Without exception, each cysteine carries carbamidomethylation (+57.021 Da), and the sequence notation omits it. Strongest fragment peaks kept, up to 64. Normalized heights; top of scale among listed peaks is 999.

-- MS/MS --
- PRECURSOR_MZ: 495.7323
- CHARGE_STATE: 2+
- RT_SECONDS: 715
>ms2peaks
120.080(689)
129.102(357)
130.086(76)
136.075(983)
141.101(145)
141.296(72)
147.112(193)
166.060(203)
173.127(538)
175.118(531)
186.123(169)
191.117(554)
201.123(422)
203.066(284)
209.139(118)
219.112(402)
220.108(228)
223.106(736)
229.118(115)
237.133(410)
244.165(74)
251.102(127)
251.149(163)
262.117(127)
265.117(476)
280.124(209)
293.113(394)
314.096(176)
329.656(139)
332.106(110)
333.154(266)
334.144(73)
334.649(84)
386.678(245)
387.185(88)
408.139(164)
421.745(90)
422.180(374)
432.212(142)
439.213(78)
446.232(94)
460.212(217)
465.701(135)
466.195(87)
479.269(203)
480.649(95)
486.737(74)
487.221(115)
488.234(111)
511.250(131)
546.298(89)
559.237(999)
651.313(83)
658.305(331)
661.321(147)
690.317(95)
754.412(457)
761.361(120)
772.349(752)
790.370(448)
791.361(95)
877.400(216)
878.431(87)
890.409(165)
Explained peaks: imm. F (120.08) | y1 (175.12) | a2 (191.12) | b2 (219.11) | y4^2 (280.12) | y5^2 (329.66) | b3 (333.15) | y6^2 (386.68) | y3 (422.18) | y7^2 (460.21) | prec-NH3^2 (487.22) | y4 (559.24) | y5 (658.31) | y6 (772.35)
Interpretation: AFNVHSCR (99%)
Modifications: only the fixed ones
Elemental formula: C41H63N15O12S
Monoisotopic mass: 989.4501 Da
Protein: Vacuolar protein sorting-associated protein 18 homolog (vps-18, Q23194)
Location: 917-924
Taxon: Caenorhabditis elegans
Neutral mass: 989.450 Da
Order not shown by the fragments: S6-C7

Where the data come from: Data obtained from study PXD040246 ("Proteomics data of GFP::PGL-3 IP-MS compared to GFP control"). Origin (species): Caenorhabditis elegans. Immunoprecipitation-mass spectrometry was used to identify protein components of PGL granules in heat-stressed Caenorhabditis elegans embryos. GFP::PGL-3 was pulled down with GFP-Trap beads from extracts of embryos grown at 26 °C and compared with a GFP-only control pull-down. Recorded for this sample: material: embryos; treatment: heat stress (26 °C); extract: GFP-Trap immunoprecipitation. Protein digestion was performed with trypsin. The peptide ions were fragmented by HCD; the mass spectrometer was Orbitrap Exploris 480.